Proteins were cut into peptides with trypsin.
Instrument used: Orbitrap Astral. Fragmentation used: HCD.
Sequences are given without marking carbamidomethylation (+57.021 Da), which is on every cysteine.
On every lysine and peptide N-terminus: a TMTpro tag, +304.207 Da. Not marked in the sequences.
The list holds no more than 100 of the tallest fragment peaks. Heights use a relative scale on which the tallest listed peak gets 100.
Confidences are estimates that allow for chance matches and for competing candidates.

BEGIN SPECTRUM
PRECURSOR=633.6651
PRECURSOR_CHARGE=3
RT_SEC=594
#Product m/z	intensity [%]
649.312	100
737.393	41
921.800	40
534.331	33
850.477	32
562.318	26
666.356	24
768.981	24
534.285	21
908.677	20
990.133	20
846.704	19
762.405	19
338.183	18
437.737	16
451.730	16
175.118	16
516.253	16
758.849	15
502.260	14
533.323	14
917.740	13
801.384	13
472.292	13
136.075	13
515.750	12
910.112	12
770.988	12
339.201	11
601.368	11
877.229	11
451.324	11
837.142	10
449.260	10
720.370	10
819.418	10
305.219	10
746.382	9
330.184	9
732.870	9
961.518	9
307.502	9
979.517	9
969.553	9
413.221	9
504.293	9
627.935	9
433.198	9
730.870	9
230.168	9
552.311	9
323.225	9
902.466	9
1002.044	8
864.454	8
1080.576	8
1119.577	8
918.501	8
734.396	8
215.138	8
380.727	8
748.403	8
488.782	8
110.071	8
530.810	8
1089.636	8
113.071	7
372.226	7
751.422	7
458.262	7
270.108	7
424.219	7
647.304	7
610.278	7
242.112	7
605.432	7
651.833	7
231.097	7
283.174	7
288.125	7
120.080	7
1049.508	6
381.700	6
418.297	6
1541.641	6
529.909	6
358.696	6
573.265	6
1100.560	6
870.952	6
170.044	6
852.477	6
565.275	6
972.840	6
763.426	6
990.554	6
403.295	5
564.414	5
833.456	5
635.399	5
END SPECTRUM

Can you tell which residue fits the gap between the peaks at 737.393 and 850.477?
The distance between the peaks is 113.084, which fits the residue mass of leucine or isoleucine (L/I), 113.084.

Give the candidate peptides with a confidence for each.
1. GGDDLGTEIANTLYR (99%)

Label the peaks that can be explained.
136.075 immonium Y; 175.118 y1; 338.183 y2; 534.285 b3; 552.311 y4; 649.312 b4; 666.356 y5; 720.370 y6-NH3; 734.396 a5; 737.393 y6; 762.405 b5; 819.418 b6; 833.456 y7-NH3; 850.477 y7; 902.466 b7-H2O; 961.518 y8-H2O; 979.517 y8; 1049.508 b8; 1080.576 y9; 1119.577 y10-H2O

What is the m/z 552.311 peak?
The peak at m/z 552.311 comes from y4, that is, the last 4 residues (TLYR), charge 1+.

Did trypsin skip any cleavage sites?
It has none.